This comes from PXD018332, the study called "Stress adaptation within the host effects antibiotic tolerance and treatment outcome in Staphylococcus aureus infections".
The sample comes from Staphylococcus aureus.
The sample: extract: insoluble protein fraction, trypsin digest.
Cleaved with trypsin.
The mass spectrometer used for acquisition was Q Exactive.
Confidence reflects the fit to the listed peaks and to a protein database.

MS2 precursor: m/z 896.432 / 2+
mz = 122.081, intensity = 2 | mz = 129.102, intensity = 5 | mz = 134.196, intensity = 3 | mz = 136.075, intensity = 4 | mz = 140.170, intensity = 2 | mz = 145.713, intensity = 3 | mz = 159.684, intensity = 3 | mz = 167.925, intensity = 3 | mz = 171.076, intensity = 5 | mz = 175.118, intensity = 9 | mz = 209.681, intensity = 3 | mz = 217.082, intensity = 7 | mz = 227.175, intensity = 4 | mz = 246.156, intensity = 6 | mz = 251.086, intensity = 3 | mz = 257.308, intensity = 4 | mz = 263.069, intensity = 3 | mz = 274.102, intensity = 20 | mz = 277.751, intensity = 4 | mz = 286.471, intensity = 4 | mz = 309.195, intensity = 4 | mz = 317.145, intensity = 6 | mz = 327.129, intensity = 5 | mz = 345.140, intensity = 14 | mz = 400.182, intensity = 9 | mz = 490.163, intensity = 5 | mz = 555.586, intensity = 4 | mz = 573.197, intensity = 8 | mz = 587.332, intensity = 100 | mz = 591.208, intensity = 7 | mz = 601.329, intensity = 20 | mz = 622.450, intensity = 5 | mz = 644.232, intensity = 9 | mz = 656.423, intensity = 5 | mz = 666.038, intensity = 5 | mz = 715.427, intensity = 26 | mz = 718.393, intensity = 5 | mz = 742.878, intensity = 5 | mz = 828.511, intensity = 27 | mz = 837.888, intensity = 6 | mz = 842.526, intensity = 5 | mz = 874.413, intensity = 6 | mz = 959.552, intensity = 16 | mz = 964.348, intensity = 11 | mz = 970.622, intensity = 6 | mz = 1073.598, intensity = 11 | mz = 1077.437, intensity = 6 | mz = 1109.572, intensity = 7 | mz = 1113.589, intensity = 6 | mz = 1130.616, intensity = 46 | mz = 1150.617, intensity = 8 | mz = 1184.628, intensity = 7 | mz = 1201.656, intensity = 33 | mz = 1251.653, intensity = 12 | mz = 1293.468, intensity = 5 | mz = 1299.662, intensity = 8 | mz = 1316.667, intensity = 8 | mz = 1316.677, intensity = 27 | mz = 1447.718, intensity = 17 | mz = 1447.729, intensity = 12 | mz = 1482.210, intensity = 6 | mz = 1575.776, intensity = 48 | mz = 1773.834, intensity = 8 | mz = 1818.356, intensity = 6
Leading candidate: TDGAMDAGNMLKPMLAR (secure, 99%)
Mods: none
Calculated monoisotopic mass: 1790.8477 Da
Share of listed intensity explained: 72%
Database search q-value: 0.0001
Order taken from the database: T1-D2, P13-L15
Peak labels: 175.118 -> y1, 217.082 -> b2, 246.156 -> y2, 274.102 -> b3, 317.145 -> a4, 327.129 -> b4-H2O, 345.140 -> b4, 573.197 -> b6-H2O, 587.332 -> y5, 591.208 -> b6, 601.329 -> y11++, 644.232 -> b7-H2O, 715.427 -> y6, 828.511 -> y7, 959.552 -> y8, 964.348 -> b10, 1073.598 -> y9, 1077.437 -> b11, 1113.589 -> y10-NH3, 1130.616 -> y10, 1184.628 -> y11-NH3, 1201.656 -> y11, 1299.662 -> y12-NH3, 1316.677 -> y12, 1447.718 -> y13, 1575.776 -> y15